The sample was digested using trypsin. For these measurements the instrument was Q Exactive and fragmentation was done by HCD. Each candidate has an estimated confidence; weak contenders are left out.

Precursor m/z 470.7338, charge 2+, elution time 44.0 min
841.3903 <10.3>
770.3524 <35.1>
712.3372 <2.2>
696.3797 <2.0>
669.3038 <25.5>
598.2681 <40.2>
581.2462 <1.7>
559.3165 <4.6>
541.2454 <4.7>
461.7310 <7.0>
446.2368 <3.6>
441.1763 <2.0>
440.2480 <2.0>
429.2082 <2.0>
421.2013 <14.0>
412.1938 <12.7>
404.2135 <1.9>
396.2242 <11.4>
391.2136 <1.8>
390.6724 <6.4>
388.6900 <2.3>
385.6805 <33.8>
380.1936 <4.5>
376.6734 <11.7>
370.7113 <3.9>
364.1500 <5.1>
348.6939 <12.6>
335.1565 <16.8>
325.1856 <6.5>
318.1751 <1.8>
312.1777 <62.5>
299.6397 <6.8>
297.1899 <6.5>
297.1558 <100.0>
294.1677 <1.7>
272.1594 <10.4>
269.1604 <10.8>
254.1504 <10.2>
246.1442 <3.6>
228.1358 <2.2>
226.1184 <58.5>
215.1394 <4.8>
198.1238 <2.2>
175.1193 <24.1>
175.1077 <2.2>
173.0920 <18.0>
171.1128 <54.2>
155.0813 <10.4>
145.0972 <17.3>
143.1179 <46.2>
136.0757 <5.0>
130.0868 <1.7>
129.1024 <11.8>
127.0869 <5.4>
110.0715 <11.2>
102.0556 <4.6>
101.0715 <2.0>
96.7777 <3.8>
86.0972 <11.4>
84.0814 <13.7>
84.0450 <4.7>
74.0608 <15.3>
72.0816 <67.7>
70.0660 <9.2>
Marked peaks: {"imm. V": 72.0816, "imm. T": 74.0608, "imm. H": 110.0715, "a2": 143.1179, "AT-28 internal": 145.0972, "AT-18 internal": 155.0813, "b2": 171.1128, "AT internal": 173.0920, "y1": 175.1193, "b3-18": 254.1504, "b3": 272.1594, "y2-18": 294.1677, "y5(2+)": 299.6397, "y2": 312.1777, "b4-18": 325.1856, "y6(2+)": 335.1565, "y7-18(2+)": 376.6734, "y7(2+)": 385.6805, "y8-18(2+)": 412.1938, "y8(2+)": 421.2013, "prec-18(2+)": 461.7310, "y4": 541.2454, "y5-17": 581.2462, "y5": 598.2681, "y6": 669.3038, "y7": 770.3524, "y8": 841.3903}
Hits:
- VATAGNDHR, 99%
Elemental formula: C37H61N15O14
Monoisotopic mass: 939.4522 Da
Error: +0.9 ppm
Cleavages seen: 7 of 8
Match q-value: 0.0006
Cleavage: one end was not made by the enzyme
Order not shown by the fragments: N6-D7